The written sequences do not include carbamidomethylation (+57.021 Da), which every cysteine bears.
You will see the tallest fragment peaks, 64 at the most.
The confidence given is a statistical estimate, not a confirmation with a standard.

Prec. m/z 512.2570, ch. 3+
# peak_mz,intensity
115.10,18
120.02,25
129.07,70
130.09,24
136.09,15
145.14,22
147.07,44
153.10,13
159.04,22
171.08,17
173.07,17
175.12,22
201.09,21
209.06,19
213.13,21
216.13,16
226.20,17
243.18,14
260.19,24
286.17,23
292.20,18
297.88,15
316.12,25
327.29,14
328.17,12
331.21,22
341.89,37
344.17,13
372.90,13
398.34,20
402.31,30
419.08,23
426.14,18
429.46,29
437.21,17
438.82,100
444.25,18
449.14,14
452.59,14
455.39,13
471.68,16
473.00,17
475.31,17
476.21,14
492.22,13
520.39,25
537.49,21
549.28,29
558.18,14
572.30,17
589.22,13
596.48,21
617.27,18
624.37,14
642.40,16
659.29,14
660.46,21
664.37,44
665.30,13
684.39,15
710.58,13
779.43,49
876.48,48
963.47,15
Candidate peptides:
1. TNKPMSPDDFAALK 0.99
Molecular formula: C67H107N17O22S
Theoretical neutral mass: 1533.7497 Da
Intensity explained: 44%
Cleavages seen: 11 of 13
Source protein: Phosphoenolpyruvate carboxykinase (ATP) (pckA, A0ABU5LL47)
Protein positions: 80-93
Measured neutral mass: 1533.749 Da
Residues the ladder does not order: T1-N2, P4-M5
Peak assignments: 120.02 -> imm(F), 129.07 -> y1-H2O, 147.07 -> y1, 216.13 -> b2, 243.18 -> y2-NH3, 260.19 -> y2, 331.21 -> y3, 344.17 -> b3, 402.31 -> y4, 438.82 -> y8++, 549.28 -> y5, 572.30 -> b5, 596.48 -> y11++, 659.29 -> b6, 660.46 -> y12++, 664.37 -> y6, 665.30 -> y6 M+1, 779.43 -> y7, 876.48 -> y8, 963.47 -> y9

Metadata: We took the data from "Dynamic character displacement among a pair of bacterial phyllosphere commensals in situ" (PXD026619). The study covers Rhizobium sp. Leaf68 and Sphingomonas sp. Leaf257. The protein sample was treated with trypsin for digestion. Peptides were fragmented with HCD and the spectra were recorded on Orbitrap Fusion. MS2 resolution: low (0.5 m/z tolerance).